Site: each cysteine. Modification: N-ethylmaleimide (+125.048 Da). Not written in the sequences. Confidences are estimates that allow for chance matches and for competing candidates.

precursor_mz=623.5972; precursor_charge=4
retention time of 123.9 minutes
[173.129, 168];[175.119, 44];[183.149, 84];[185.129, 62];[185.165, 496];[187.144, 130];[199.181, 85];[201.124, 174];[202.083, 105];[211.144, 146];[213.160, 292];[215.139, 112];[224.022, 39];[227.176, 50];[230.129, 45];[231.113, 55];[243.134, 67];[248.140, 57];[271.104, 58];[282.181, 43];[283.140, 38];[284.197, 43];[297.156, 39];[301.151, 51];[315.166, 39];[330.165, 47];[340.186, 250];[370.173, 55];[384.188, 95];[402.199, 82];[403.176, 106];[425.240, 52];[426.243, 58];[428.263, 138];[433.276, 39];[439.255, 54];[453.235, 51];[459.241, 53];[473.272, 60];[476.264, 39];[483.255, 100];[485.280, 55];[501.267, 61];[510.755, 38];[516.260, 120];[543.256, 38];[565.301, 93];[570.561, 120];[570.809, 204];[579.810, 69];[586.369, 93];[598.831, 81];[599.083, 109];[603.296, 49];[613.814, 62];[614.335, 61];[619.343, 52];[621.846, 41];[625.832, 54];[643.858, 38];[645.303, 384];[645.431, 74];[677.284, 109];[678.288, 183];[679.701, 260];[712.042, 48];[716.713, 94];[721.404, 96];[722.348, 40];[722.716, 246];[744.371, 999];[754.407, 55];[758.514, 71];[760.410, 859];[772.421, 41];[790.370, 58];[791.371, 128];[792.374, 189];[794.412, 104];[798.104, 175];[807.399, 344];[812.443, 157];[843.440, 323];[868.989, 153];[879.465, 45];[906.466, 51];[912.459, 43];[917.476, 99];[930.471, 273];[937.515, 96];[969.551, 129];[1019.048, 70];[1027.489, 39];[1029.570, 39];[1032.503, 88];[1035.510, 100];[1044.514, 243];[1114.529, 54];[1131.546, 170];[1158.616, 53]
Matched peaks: 760.410: y18+++, 185.165: a2+, 213.160: b2+, 679.701: y16+++, 722.716: y17+++, 570.809: y9-H2O++, 798.104: y19+++, 812.443: y13++, 868.989: y14++, 570.561: y18++++, 599.083: y19++++ isotope, 937.515: y15++, 598.831: y19++++, 1019.048: y16++, 579.810: y9++, 1158.616: y9+, 619.343: precursor-NH3++++, 1029.570: y8+, 543.256: internal-LEYH, 643.858: y10++
Likeliest peptide: VLLEYHLSHLKEVEQLRQEK
Reliability: 0.99
Runners-up: none found
Modifications: none | Formula: C112H183N31O33 | Mass error: +0.1 ppm | Bonds covered: 10 of 19 | Protein match: Fragile X messenger ribonucleoprotein 1 homolog (Fmr1, Q9NFU0) | Organism: Drosophila melanogaster
Apparently also in the isolation window: LSNSVVEICR (2+), giving 175.119: y1+, 201.124: b2+, 315.166: b3+, 402.199: b4+, 403.176: y2+, 501.267: b5+, 516.260: y3+, 645.303: y4+, 744.371: y5+, 843.440: y6+, 930.471: y7+, 1044.514: y8+, 1131.546: y9+

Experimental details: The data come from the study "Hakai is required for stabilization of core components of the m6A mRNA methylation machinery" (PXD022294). This one is from Drosophila melanogaster. Sample conditions: strain: S2R+; material: cells; genotype: control knockdown (lacZ dsRNA). Protein digestion was performed with trypsin. Measured on Q Exactive Plus (HCD).